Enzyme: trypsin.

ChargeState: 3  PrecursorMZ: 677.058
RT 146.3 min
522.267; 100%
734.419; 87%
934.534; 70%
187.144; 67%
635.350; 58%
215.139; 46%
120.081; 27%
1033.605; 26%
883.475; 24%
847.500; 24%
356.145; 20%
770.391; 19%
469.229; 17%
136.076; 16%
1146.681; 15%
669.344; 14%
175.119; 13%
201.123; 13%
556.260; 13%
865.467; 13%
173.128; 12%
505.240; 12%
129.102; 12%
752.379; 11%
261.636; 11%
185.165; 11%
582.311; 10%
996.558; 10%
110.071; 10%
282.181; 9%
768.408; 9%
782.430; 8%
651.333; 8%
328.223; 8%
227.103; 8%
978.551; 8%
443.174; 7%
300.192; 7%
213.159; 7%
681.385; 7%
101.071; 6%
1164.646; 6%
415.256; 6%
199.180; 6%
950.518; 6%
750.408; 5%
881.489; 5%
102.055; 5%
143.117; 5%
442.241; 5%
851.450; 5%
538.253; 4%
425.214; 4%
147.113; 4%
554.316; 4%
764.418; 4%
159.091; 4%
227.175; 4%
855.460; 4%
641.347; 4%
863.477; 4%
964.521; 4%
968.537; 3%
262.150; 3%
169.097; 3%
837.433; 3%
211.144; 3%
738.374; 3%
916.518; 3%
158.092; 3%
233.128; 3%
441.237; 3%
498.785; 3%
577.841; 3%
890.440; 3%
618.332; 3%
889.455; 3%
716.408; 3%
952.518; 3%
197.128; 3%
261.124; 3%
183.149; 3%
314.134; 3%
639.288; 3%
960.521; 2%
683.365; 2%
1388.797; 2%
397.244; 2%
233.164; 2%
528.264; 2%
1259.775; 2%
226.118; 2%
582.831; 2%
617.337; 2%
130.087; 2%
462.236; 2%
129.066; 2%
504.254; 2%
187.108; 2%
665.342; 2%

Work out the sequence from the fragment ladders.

Since the precursor at m/z 677.058 has charge 3+, its neutral mass is 2028.152 Da.

y-ion series, C-terminus onward, starting at 19.018 (water plus a proton):
y1 175.119: +156.101 = R
y2 262.150: +87.031 = S
y3 425.214: +163.064 = Y
y4 522.267: +97.053 = P
y5 635.350: +113.083 = L/I
y6 734.419: +99.069 = V
y7 847.500: +113.081 = L/I
y8 934.534: +87.034 = S
y9 1033.605: +99.071 = V
y10 1146.681: +113.076 = L/I
y11 1259.775: +113.094 = L/I
The whole peptide (MH+) lies 769.38 above the last y ion, matching residues left unassigned

b ions read from the N-terminal end; the starting point is a proton (1.007):
b2 215.139: +214.132 = a gap that fits L/I + T (order open)
b3 328.223: +113.084 = L/I
b4 415.256: +87.033 = S
b6 641.347: +226.091 = a gap that fits E + P (order open)
b7 770.391: +129.044 = E
b8 883.475: +113.084 = L/I
b9 996.558: +113.083 = L/I

Putting the steps together: [gap 214.132]LS[gap 226.091]ELLVSLVLPYSR. This is not a full sequence. Mass does not tell L from I, so L stands for either.

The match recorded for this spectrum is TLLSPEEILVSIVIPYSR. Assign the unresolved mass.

- TL: calculated 214.132, observed 214.132
- PE: calculated 226.095, observed 226.091
Calculated mass 2028.151 Da; observed 2028.152 Da.

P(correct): 0.99
Fragment ions: 522.267 [y4] | 734.419 [y6] | 934.534 [y8] | 187.144 [a2] | 635.350 [y5] | 215.139 [b2] | 1033.605 [y9] | 883.475 [b8] | 847.500 [y7] | 356.145 [internal PEE] | 770.391 [b7] | 469.229 [internal PEEI] | 136.076 [immonium Y] | 1146.681 [y10] | 175.119 [y1] | 201.123 [internal LS] | 865.467 [b8-H2O] | 173.128 [internal LS-CO] | 505.240 [y4-NH3] | 752.379 [b7-H2O] | 261.636 [y4++] | 185.165 [internal LV-CO] | 582.311 [internal PEEIL] | 996.558 [b9] | 282.181 [internal LVS-H2O] | 328.223 [b3] | 227.103 [internal PE] | 978.551 [b9-H2O] | 443.174 [internal SPEE] | 300.192 [internal LVS] | 213.159 [internal LV] | 681.385 [internal PEEILV] | 1164.646 [b11-H2O] | 415.256 [b4] | 199.180 [internal LL-CO] | 102.055 [immonium E] | 425.214 [y3] | 227.175 [internal LL] | 641.347 [b6] | 262.150 [y2] | 169.097 [internal VS-H2O] | 211.144 [internal IP] | 916.518 [y8-H2O] | 158.092 [y1-NH3] | 233.128 [internal PY-CO] | 716.408 [y6-H2O] | 197.128 [b2-H2O] | 261.124 [internal PY] | 183.149 [internal IP-CO] | 314.134 [internal SPE] | 397.244 [b4-H2O] | 1259.775 [y11] | 617.337 [y5-H2O] | 504.254 [y4-H2O] | 187.108 [internal VS]